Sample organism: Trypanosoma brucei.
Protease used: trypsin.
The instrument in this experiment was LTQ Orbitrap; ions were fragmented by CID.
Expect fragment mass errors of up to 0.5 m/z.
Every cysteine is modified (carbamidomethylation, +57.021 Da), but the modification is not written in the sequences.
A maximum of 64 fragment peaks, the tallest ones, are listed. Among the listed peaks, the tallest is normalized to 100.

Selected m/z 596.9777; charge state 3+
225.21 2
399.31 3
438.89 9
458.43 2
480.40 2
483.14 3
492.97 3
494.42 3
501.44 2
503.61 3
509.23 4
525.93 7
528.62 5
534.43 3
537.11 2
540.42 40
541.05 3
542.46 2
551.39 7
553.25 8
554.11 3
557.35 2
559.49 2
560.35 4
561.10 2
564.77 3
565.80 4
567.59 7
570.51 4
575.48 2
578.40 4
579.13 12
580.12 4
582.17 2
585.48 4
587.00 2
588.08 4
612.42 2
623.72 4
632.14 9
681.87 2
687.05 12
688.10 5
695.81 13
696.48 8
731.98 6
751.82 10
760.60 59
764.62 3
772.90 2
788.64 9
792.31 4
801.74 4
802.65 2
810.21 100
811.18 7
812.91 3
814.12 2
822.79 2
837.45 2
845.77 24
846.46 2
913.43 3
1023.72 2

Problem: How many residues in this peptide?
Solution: Residue count: 15.

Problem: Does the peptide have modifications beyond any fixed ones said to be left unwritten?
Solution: No reportable modification.

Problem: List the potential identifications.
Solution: VAVEQQEELPRDFTK
Confidence: 99%
Not ruled out: none found

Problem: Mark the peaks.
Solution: b4 at 399.31, y7²⁺ at 438.89, b5-H2O at 509.23, y13³⁺ at 540.42, y10²⁺ at 632.14, y11-H2O²⁺ at 687.05, y11²⁺ at 695.81, y12-NH3²⁺ or y12-H2O²⁺ at 751.82, y12²⁺ at 760.60, y13²⁺ at 810.21, y14²⁺ at 845.77, b8 at 913.43

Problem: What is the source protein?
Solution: Intraflagellar transport protein component, putative (Tb10.61.1590, Q388B0), residues 357 to 371.

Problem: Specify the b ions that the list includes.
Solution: b4 and b8.